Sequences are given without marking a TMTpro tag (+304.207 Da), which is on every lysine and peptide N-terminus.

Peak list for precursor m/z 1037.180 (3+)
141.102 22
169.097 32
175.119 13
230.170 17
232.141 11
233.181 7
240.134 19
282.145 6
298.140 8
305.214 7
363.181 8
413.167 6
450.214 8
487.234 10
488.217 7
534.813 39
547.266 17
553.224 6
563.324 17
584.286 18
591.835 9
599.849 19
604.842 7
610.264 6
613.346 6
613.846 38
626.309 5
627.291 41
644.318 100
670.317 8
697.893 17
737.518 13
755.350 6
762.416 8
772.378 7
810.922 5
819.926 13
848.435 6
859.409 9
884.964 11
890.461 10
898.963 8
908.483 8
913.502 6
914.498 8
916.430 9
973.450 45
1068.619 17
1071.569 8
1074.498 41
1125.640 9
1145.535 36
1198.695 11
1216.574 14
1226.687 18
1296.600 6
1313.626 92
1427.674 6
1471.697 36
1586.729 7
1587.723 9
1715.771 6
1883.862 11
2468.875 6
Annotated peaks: 175.119 is y(1)+ | 232.141 is y(2)+ | 363.181 is y(3)+ | 450.214 is y(4)+ | 547.266 is y(5)+ | 644.318 is y(6)+ | 772.378 is y(7)+ | 859.409 is y(8)+ | 916.430 is y(9)+ | 973.450 is y(10)+ | 487.234 is y(10)++ | 1074.498 is y(11)+ | 1145.535 is y(12)+ | 1216.574 is y(13)+ | 1313.626 is y(14)+ | 1471.697 is y(16)+ | 1586.729 is y(17)+ | 1715.771 is y(18)+ | 1883.862 is y(20)+ | 737.518 is b(1)+ | 1068.619 is b(4)+ | 534.813 is b(4)++ | 1125.640 is b(5)+ | 563.324 is b(5)++ | 1226.687 is b(6)+ | 613.846 is b(6)++ | 697.893 is b(8)++ | 762.416 is b(9)++ | 819.926 is b(10)++ | 848.435 is b(11)++ | 898.963 is b(12)++ | 626.309 is y(6)-H2O+ | 627.291 is y(6)-NH3+ | 755.350 is y(7)-NH3+ | 1296.600 is y(14)-NH3+ | 604.842 is b(6)-H2O++ | 810.922 is b(10)-H2O++ | 1198.695 is a(6)+ | 141.102 is int(PA-CO) | 169.097 is int(PA) | 240.134 is int(PAA) | 282.145 is int(PPS) | 298.140 is int(PAE) | 413.167 is int(PAED) | 305.214 is cleaved tag | 1587.723 is y(17)+ isotope
Match: KSEDGTPAEDGTPAATGGSQPPSMGR, 0.99
Modifications: only the fixed ones
Molecular formula: C116[13C]14H211N33[15N]4O48S
Matched intensity: 84%
Backbone bonds with an ion: 22 of 25
Protein match: Myb-binding protein 1A (MYBBP1A, Q9BQG0)
Location: 1185-1210
Protein's organism: Homo sapiens
Stretches of unproven order: S2-D4, P7-A8

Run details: The sample under study is from Homo sapiens. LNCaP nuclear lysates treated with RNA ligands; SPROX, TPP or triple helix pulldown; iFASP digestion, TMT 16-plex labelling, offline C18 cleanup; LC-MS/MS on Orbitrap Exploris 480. The enzyme used for digestion was trypsin. MS/MS on Orbitrap Exploris 480, fragmentation by HCD.